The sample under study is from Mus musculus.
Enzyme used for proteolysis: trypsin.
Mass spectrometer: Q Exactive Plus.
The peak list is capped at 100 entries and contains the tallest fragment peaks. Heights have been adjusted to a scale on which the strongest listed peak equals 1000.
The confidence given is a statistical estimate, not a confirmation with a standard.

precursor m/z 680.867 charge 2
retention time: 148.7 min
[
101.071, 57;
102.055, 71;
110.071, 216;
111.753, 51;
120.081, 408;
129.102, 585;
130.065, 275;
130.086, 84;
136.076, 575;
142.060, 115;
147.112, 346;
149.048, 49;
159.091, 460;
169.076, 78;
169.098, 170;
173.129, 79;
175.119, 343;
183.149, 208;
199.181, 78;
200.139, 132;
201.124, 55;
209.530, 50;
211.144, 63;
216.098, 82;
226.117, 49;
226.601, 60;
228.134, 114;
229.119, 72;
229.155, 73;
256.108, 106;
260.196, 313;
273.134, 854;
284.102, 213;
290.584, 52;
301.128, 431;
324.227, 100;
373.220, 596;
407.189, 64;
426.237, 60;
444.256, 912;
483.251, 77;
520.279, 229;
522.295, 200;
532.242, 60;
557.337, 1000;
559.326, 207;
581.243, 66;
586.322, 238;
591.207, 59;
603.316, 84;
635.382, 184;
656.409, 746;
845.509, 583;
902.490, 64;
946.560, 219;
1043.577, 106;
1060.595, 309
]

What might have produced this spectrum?
#1 NWNTPLIFDLK	99%

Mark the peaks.
imm(F) 120.08
y(1)-H2O 129.10
y(1)-NH3 130.09
y(1) 147.11
imm(W) 159.09
y(2) 260.20
a(2) 273.13
b(2)-NH3 284.10
b(2) 301.13
internal-PLI 324.23
internal-NTPL 426.24
y(4) 522.30
internal-PLIFD 586.32
y(5) 635.38
y(7) 845.51
y(8) 946.56
y(9)-NH3 1043.58
y(9) 1060.60

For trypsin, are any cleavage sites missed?
There are none.